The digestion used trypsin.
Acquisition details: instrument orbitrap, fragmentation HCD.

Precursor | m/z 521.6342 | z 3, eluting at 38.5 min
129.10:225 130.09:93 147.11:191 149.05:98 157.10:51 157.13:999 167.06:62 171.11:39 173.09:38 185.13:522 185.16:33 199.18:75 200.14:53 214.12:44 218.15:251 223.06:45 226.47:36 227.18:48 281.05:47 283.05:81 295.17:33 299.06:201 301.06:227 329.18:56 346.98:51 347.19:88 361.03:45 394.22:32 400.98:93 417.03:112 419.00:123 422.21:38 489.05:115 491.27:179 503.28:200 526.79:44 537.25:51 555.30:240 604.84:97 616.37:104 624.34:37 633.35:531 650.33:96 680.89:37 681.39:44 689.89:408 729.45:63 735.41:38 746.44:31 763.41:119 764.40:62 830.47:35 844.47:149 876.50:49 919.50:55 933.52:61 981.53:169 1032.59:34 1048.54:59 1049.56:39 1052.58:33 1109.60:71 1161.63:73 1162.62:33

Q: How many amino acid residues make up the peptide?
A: 16 residues.

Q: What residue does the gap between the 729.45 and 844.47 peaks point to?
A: Subtraction gives 115.02, which matches the residue mass of aspartate (D) (115.03).

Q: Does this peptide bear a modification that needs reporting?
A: None.

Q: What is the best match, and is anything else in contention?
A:
  ALLGVGAHDIIGVEAK (99%)

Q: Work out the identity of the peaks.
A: {"147.11": "y1", "218.15": "y2", "347.19": "y3", "503.28": "y5", "616.37": "y6", "729.45": "y7", "844.47": "y8", "981.53": "y9", "491.27": "y9++", "1052.58": "y10", "526.79": "y10++", "1109.60": "y11", "555.30": "y11++", "604.84": "y12++", "633.35": "y13++", "689.89": "y14++", "746.44": "y15++", "185.13": "b2", "129.10": "y1-H2O", "130.09": "y1-NH3", "200.14": "y2-H2O", "329.18": "y3-H2O", "624.34": "y13-H2O++", "680.89": "y14-H2O++", "157.13": "a2", "157.10": "internal-GV", "171.11": "internal-LG", "199.18": "internal-LL-CO", "214.12": "internal-GVG", "227.18": "internal-LL", "681.39": "y14-H2O++ isotope"}